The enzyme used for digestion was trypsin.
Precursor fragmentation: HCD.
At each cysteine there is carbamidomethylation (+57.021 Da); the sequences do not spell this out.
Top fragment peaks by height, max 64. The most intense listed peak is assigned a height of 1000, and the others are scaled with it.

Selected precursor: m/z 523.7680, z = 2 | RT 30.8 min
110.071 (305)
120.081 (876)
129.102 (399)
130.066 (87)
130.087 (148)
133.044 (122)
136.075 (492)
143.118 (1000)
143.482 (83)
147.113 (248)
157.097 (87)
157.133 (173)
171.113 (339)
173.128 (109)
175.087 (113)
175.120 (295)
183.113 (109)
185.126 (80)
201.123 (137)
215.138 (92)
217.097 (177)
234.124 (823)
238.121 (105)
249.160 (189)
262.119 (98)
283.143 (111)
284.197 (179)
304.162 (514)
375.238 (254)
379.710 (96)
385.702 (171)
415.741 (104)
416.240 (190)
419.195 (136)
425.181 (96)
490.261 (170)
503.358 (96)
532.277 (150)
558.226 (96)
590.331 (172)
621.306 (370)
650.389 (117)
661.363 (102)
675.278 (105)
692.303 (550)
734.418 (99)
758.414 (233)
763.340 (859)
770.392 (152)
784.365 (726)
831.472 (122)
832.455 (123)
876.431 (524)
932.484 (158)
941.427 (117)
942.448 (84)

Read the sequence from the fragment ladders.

For precursor m/z 523.7680 and charge 2+: neutral mass 1045.521 Da.

y series, read from the C-terminus, beginning at water plus a proton (19.018):
y1 175.120: +156.102 = R
y2 304.162: +129.042 = E
y3 419.195: +115.033 = D
y4 532.277: +113.082 = L/I
y5 692.303: +160.026 = C(+57.02)
y6 763.340: +71.037 = A
y7 876.431: +113.091 = L/I
Remainder from the last y ion to MH+: 170.10 = maybe A + V, or G + L/I; order not shown

b series | from N-terminus | start H+ (1.007):
b2 171.113: +170.106 = maybe A + V, or G + L/I; order not shown
b3 284.197: +113.084 = L/I

The steps fix <170.106>LACLDER, where a mass stands for residues that they leave open. L = Leu or Ile.

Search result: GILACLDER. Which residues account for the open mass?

GI weighs 170.106, for the gap of 170.106.
Total: 1045.523 Da calculated, 1045.521 Da from the precursor.

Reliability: very strong, 99%
Marked peaks:
133.044,imm C(cam)
143.118,a2
171.113,b2
175.120,y1
284.197,b3
304.162,y2
419.195,y3
532.277,y4
675.278,y5-NH3
692.303,y5
763.340,y6
876.431,y7
Probably mixed in: NFYMDLSR/2 at m/z 523.24, with b2 262.119, y3 375.238, b3 425.181, y4 490.261, y5 621.306, y6 784.365